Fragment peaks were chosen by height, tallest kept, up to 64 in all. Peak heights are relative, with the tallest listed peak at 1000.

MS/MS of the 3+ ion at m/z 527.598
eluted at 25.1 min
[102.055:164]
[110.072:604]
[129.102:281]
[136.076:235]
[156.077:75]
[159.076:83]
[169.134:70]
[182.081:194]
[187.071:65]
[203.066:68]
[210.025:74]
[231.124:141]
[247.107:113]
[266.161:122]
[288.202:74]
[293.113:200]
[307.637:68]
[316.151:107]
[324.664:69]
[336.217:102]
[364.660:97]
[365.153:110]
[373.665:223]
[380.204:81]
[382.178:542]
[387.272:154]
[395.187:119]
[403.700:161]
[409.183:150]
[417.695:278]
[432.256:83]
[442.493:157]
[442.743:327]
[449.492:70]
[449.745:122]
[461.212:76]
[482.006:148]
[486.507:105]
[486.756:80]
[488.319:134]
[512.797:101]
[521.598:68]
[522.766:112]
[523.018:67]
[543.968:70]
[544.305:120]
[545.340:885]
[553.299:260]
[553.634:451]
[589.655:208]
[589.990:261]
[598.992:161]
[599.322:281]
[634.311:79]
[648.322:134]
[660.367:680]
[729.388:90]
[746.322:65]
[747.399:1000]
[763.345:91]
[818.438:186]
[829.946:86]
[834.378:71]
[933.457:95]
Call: KHNGPNDASDGTVRL
Est. probability: 0.99
PTMs: none
Calculated mass: 1579.7703 Da
Intensity explained: 53%
Cleavages seen: 10 of 14
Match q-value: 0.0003
Source protein: Heterogeneous nuclear ribonucleoprotein H3 (HNRNPH3, P31942)
Location: 6-20
Neutral mass: 1579.772 Da
Peptide ends: one end was not made by the enzyme
Residues whose order the peaks leave open: K1-H2, G4-N6, R14-L15
Fragment assignments:
[102.055:164] [none]
[110.072:604] [immonium H]
[129.102:281] [none]
[136.076:235] [none]
[156.077:75] [none]
[159.076:83] [AS internal]
[169.134:70] [none]
[182.081:194] [none]
[187.071:65] [DA internal]
[203.066:68] [SD internal]
[210.025:74] [none]
[231.124:141] [none]
[247.107:113] [none]
[266.161:122] [b2]
[288.202:74] [y2]
[293.113:200] [none]
[307.637:68] [none]
[316.151:107] [b6-NH3++]
[324.664:69] [b6++]
[336.217:102] [none]
[364.660:97] [none]
[365.153:110] [none]
[373.665:223] [b7-NH3++]
[380.204:81] [b3]
[382.178:542] [b7++]
[387.272:154] [y3]
[395.187:119] [none]
[403.700:161] [none]
[409.183:150] [b8-NH3++]
[417.695:278] [b8++]
[432.256:83] [none]
[442.493:157] [none]
[442.743:327] [none]
[449.492:70] [none]
[449.745:122] [none]
[461.212:76] [b9++]
[482.006:148] [none]
[486.507:105] [none]
[486.756:80] [none]
[488.319:134] [y4]
[512.797:101] [none]
[521.598:68] [parent-H2O+++]
[522.766:112] [none]
[523.018:67] [none]
[543.968:70] [none]
[544.305:120] [none]
[545.340:885] [y5]
[553.299:260] [none]
[553.634:451] [none]
[589.655:208] [none]
[589.990:261] [none]
[598.992:161] [none]
[599.322:281] [none]
[634.311:79] [none]
[648.322:134] [b6]
[660.367:680] [y6]
[729.388:90] [y7-H2O]
[746.322:65] [b7-NH3]
[747.399:1000] [y7]
[763.345:91] [b7]
[818.438:186] [y8]
[829.946:86] [none]
[834.378:71] [b8]
[933.457:95] [y9]

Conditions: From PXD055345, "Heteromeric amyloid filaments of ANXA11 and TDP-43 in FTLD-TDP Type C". The material is from Homo sapiens. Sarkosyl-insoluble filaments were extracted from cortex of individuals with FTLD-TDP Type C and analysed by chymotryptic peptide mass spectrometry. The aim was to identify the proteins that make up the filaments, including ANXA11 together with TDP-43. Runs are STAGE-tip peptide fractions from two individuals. The sample: material: prefrontal cortex, sarkosyl-insoluble filament extract; clinical group: FTLD-TDP type C; extract: sarkosyl-insoluble, chymotrypsin digest; fraction: 2. For digestion, chymotrypsin was used. MS2 spectra: HCD, acquired on Q Exactive Plus.